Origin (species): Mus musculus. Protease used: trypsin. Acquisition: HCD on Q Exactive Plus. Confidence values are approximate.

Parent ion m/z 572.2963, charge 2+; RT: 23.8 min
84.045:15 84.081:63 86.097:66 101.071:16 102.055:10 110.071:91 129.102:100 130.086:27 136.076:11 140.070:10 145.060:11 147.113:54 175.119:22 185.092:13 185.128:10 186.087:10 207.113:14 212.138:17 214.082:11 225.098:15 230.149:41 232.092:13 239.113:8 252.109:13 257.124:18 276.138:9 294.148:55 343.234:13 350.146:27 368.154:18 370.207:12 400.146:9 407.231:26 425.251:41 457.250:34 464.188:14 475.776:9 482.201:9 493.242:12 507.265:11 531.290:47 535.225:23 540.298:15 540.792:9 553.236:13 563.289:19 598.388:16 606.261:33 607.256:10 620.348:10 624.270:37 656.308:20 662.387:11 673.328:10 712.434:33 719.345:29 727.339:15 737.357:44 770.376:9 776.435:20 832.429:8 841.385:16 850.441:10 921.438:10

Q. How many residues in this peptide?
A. Length: 10 residues.

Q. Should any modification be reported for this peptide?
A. Yes, the peptide has oxidation on M9.

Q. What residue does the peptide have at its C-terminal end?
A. The residue is lysine (K).

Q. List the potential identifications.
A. ETHNAAIIM[+15.9949]K
Estimated probability: 0.99
Could also be: -

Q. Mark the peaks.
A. y1-H2O at 129.102, immonium H at 110.071, immonium L/I at 86.097, immonium K-NH3 at 84.081, y2 at 294.148, y1 at 147.113, b7 at 737.357, y8-CH4SO²⁺ at 425.251, y2-CH4SO at 230.149, b6 at 624.270, y8²⁺ at 457.250, y7-CH4SO at 712.434, b6-H2O at 606.261, b7-H2O at 719.345, b3-H2O at 350.146, y1-NH3 at 130.086, y3 at 407.231, b5-H2O at 535.225, y7 at 776.435, p-H2O²⁺ at 563.289, b3 at 368.154, internal NAA at 257.124, y6-CH4SO at 598.388, p-CH4SO²⁺ at 540.298, immonium E-H2O at 84.045, b4-H2O at 464.188, internal HN at 252.109, y3-CH4SO at 343.234, b5 at 553.236, internal NAAI at 370.207, y6 at 662.387, a1 at 102.055, internal NA at 186.087, internal AI at 185.128, b8 at 850.441, b4 at 482.201, y2-H2O at 276.138, b8-H2O at 832.429, internal TH at 239.113

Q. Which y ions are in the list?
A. y1, y2, y3, y6, y7 and y8.

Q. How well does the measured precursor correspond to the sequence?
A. Calculated m/z: 572.2950; error: +2.3 ppm.

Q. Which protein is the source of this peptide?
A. Glia maturation factor beta (Gmfb, Q9CQI3), residues 26 to 35.